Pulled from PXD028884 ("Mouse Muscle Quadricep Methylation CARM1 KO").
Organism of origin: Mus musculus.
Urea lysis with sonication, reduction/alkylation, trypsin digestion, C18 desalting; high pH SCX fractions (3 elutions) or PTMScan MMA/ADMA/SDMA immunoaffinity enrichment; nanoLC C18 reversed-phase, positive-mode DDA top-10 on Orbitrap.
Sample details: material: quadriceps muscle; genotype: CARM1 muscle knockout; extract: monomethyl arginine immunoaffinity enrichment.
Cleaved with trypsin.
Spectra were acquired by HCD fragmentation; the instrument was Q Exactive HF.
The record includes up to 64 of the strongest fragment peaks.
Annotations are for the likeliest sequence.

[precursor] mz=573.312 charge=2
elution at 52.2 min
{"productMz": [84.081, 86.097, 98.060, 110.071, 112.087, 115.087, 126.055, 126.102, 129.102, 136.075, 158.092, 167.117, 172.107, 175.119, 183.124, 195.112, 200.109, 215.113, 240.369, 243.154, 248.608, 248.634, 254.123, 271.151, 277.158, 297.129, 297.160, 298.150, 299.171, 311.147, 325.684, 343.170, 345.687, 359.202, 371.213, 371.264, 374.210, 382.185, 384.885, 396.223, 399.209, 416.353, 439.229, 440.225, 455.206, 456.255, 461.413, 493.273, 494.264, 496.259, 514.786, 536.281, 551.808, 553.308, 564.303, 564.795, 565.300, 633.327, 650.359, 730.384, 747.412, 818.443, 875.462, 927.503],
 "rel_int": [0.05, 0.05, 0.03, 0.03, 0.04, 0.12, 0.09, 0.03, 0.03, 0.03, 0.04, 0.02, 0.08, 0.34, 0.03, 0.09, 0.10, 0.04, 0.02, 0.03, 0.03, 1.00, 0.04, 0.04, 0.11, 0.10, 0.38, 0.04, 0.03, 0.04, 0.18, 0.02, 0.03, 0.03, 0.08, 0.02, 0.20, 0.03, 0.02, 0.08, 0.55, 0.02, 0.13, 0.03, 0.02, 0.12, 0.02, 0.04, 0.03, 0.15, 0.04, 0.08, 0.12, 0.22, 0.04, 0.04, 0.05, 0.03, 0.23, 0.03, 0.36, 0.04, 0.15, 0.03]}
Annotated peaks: y1 = 175.119, y3 = 359.202, y4 = 456.255, y5 = 553.308, y5++ = 277.158, y6 = 650.359, y6++ = 325.684, y7 = 747.412, y7++ = 374.210, y8 = 818.443, b2 = 271.151, b4 = 399.209, b5 = 496.259, b5++ = 248.634, b6++ = 297.160, b7++ = 345.687, y1-NH3 = 158.092, y4-NH3 = 439.229, y5-NH3 = 536.281, y7-NH3 = 730.384, b2-NH3 = 254.123, b3-NH3 = 311.147, b4-NH3 = 382.185, a2 = 243.154, a4 = 371.213, p-H2O++ = 564.303, p-NH3++ = 564.795, internal-PP-CO = 167.117, internal-PP = 195.112, R-NH3 immonium = 112.087, p-NH3++ 13C = 565.300
Suggested sequence: (cam)-GRGAPPPPPSR
Reliability: 0.75
Also possible: none found